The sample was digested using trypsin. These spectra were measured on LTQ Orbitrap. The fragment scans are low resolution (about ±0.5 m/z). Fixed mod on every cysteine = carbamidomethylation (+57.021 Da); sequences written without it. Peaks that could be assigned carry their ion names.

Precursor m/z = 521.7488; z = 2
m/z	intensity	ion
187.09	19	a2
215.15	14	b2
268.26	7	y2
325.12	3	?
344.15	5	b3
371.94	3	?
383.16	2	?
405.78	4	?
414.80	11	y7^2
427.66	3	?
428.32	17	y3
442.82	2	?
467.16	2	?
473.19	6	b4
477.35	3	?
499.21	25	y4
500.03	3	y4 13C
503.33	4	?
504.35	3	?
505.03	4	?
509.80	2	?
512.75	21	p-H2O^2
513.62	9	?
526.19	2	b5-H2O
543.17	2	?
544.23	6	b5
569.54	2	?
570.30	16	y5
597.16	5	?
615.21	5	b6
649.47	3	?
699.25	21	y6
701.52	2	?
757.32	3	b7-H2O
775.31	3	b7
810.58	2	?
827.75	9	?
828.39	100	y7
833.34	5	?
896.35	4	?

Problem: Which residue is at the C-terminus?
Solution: Arginine, symbol R.

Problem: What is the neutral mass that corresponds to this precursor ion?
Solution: 1041.483 Da, from (m/z − 1.00728) × 2.

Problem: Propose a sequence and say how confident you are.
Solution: {"TIEEAACSR(+6)": "firm, 99%"}

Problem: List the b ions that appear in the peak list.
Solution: b2, b3, b4, b5, b6 and b7.